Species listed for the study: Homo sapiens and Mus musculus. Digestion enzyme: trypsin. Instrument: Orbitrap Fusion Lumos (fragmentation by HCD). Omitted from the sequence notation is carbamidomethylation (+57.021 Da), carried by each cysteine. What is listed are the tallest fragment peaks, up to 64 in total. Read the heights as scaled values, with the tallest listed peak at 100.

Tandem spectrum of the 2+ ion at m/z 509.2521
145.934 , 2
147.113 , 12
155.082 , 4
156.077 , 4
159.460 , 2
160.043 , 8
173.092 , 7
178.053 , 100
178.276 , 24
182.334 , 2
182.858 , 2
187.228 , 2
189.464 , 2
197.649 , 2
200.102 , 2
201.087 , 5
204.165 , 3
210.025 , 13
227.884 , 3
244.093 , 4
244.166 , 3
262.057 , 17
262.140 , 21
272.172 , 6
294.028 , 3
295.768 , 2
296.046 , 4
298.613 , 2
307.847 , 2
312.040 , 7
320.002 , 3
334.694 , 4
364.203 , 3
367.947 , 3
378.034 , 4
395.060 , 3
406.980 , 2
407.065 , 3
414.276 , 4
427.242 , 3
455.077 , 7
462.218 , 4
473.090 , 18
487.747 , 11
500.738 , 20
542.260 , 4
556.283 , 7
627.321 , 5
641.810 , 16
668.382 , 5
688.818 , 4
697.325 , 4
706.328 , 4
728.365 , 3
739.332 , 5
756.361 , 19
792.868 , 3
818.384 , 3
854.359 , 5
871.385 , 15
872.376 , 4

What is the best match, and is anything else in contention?
#1 (carb)-RVQEAEDK (fairly high)

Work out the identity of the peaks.
147.113 y1 | 262.140 y2 | 427.242 b3 | 462.218 y4 | 500.738 parent-NH3(2+) | 556.283 b4 | 627.321 b5 | 728.365 a6 | 739.332 b6-NH3 | 756.361 b6 | 818.384 y7 | 854.359 b7-NH3 | 871.385 b7

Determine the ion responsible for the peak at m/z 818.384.
Peak at m/z 818.384, assigned y7: the last 7 residues (VQEAEDK), charge 1+.

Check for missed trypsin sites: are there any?
The sequence shows 1: after R1.

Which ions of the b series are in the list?
b3, b4, b5, b6 and b7.